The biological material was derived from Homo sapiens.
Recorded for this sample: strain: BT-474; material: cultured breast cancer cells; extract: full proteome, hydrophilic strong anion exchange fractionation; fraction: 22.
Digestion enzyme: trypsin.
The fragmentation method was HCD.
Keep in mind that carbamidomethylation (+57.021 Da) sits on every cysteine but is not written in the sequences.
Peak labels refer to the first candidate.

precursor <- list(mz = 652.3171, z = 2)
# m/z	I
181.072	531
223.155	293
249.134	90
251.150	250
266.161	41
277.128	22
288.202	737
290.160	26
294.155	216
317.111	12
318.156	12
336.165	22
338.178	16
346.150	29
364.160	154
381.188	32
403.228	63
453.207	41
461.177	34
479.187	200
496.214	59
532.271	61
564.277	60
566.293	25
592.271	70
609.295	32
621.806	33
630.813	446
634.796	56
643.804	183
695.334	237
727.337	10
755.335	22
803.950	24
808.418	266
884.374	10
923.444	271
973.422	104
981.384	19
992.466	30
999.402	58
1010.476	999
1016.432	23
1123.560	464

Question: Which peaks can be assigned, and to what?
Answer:
* 1010.476 = y8
* 288.202 = y2
* 181.072 = b1
* 1123.560 = y9
* 923.444 = y7
* 808.418 = y6
* 695.334 = y5
* 294.155 = b2
* 643.804 = precursor-NH3²⁺
* 403.228 = y3
* 532.271 = y4
* 496.214 = b4
* 266.161 = a2
* 381.188 = b3
* 609.295 = b5
* 992.466 = y8-H2O
* 1016.432 = b8

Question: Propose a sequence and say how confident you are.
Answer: {"[+43.0058]-HISDLYEDLR": "99%"}

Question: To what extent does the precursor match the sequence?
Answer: -0.6 ppm, based on a calculated m/z of 652.3175.

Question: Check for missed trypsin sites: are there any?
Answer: It has none.